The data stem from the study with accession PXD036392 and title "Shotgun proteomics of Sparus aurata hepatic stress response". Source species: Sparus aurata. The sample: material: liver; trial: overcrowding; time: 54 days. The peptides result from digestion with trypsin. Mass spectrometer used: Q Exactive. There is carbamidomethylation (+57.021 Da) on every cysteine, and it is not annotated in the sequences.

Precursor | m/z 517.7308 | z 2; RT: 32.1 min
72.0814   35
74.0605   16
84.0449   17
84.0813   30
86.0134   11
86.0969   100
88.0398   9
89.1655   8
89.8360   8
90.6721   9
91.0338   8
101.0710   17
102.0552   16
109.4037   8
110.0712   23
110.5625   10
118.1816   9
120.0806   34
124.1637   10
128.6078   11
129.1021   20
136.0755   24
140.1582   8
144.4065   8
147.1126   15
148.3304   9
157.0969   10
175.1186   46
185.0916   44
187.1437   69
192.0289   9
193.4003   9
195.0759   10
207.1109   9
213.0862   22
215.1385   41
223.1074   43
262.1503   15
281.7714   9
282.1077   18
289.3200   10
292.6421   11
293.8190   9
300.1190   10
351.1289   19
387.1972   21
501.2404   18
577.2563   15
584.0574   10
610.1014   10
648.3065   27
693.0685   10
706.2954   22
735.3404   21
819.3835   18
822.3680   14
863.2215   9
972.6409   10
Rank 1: DPSSFNPDR 99%
PTMs: none; Chemical formula: C43H63N13O17; Precursor mass error: +0.5 ppm; Cleavages seen: 6 of 8; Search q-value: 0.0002; From protein: Cytochrome P450 1A1 (cyp1a1, O42457); Location: 428-436
Fragment ions:
175.12,y1
387.20,y3
501.24,y4
648.31,y5
735.34,y6
822.37,y7
213.09,b2
300.12,b3
195.08,b2-H2O
282.11,b3-H2O
88.04,a1
185.09,a2
120.08,F immonium